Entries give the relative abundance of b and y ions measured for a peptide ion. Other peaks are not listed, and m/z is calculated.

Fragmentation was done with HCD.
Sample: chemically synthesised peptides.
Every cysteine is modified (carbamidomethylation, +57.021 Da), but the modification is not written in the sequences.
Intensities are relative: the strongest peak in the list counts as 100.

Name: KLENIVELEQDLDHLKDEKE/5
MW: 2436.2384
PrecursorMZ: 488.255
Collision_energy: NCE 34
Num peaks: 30
148.060 26 y1
242.186 7 b2
276.155 21 y2
300.159 1 y7³⁺
324.664 2 y5²⁺
349.216 3 b6²⁺
371.229 6 b3
381.206 4 y6²⁺
405.198 21 y3
414.538 1 y10³⁺
449.735 19 y7²⁺
457.225 2 y11³⁺
485.272 48 b4
500.239 2 y12³⁺
507.249 24 y8²⁺
520.225 12 y4
537.934 3 y13³⁺
563.791 19 y9²⁺
598.356 100 b5
621.304 38 y10²⁺
648.320 12 y5
685.333 21 y11²⁺
697.424 7 b6
749.855 25 y12²⁺
761.404 12 y6
806.397 11 y13²⁺
826.467 5 b7
870.918 3 y14²⁺
898.463 7 y7
1013.490 4 y8

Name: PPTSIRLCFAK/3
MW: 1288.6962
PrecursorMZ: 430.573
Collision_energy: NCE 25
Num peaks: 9
147.113 6 y1
218.150 1 y2
463.250 3 b8²⁺
497.779 3 y8²⁺
525.249 1 y4
536.784 4 b9²⁺
548.303 11 y9²⁺
572.303 15 b10²⁺
596.829 100 y10²⁺

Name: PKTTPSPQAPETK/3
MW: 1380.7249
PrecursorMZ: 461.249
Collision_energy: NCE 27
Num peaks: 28
147.113 3 y1
226.155 8 b2
237.632 6 y4²⁺
248.160 23 y2
263.155 3 b5²⁺
273.150 2 y5²⁺
306.671 10 b6²⁺
327.203 2 b3
355.198 7 b7²⁺
385.706 100 y7²⁺
419.227 13 b8²⁺
428.250 7 b4
429.222 1 y8²⁺
454.745 7 b9²⁺
474.256 45 y4
477.748 5 y9²⁺
528.272 2 y10²⁺
545.293 47 y5
567.793 2 b11²⁺
612.335 30 b6
642.843 3 y12²⁺
673.352 19 y6
709.388 1 b7
770.404 53 y7
837.446 3 b8
857.436 3 y8
908.484 3 b9
954.489 1 y9

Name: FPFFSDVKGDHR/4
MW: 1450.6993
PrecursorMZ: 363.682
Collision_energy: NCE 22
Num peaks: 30
156.593 3 y2²⁺
175.119 7 y1
204.779 1 y5³⁺
214.106 1 y3²⁺
237.801 100 y6³⁺
242.617 7 y4²⁺
245.128 25 b2
276.144 1 y7³⁺
305.154 4 y8³⁺
306.664 30 y5²⁺
312.178 56 y2
354.177 6 y9³⁺
356.198 57 y6²⁺
392.197 17 b3
403.200 12 y10³⁺
413.712 13 y7²⁺
427.205 1 y3
435.551 68 y11³⁺
457.228 42 y8²⁺
484.226 26 y4
530.762 42 y9²⁺
539.265 5 b4
570.772 1 b10²⁺
604.296 21 y10²⁺
612.321 8 y5
626.297 1 b5
711.390 2 y6
741.324 8 b6
826.417 1 y7
913.449 1 y8